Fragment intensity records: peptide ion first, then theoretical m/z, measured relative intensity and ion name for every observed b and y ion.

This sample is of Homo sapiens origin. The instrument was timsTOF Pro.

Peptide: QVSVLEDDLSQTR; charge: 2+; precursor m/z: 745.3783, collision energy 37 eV
315.166 -> 825 (b3)
491.257 -> 708 (y4)
834.395 -> 1000 (y7)
963.438 -> 350 (y8)
1076.522 -> 208 (y9)
1175.590 -> 417 (y10)
1262.622 -> 592 (y11)

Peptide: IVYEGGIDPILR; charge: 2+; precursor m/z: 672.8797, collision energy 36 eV
213.160 -> 40 (b2)
288.203 -> 46 (y2)
376.223 -> 76 (b3)
401.287 -> 27 (y3)
498.340 -> 632 (y4)
505.266 -> 47 (b4)
562.287 -> 25 (b5)
613.367 -> 149 (y5)
619.309 -> 30 (b6)
726.451 -> 144 (y6)
732.393 -> 67 (b7)
783.472 -> 214 (y7)
840.494 -> 1000 (y8)
847.420 -> 13 (b8)
944.472 -> 25 (b9)
969.536 -> 396 (y9)
1057.556 -> 11 (b10)
1132.600 -> 399 (y10)
1231.668 -> 26 (y11)

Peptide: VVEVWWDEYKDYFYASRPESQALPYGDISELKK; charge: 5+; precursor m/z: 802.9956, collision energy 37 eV
328.187 -> 826 (b3)
427.255 -> 355 (b4)
445.253 -> 898 (y8++)
575.311 -> 877 (y10++)
604.366 -> 493 (y5)
717.451 -> 486 (y6)
725.338 -> 1000 (b11++)
832.477 -> 384 (y7)
889.499 -> 427 (y8)
1052.562 -> 587 (y9)
1126.582 -> 355 (y20++)
1149.615 -> 261 (y10)
1232.068 -> 348 (b19++)

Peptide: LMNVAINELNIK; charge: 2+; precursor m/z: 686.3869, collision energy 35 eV
245.132 -> 795 (b2)
359.175 -> 675 (b3)
458.243 -> 735 (b4)
487.324 -> 667 (y4)
529.280 -> 641 (b5)
730.409 -> 1000 (y6)
843.493 -> 171 (y7)
914.531 -> 419 (y8)
1013.599 -> 649 (y9)
1127.642 -> 744 (y10)

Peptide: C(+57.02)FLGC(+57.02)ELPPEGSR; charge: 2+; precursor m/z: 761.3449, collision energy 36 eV
421.190 -> 1000 (b3)
478.212 -> 786 (b4)
642.321 -> 985 (y6)
755.405 -> 450 (y7)
767.285 -> 718 (b6)
884.447 -> 679 (y8)
1044.478 -> 412 (y9)
1101.499 -> 336 (y10)
1214.583 -> 191 (y11)

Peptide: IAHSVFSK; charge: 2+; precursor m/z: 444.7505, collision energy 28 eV
480.282 -> 561 (y4)
567.314 -> 802 (y5)
655.356 -> 978 (b6)
704.373 -> 659 (y6)
775.410 -> 1000 (y7)

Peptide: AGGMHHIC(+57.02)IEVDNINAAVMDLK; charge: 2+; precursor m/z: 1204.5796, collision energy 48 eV
506.264 -> 817 (y4)
605.333 -> 577 (y5)
676.370 -> 202 (y6)
747.407 -> 317 (y7)
861.450 -> 856 (y8)
1205.555 -> 1000 (b11)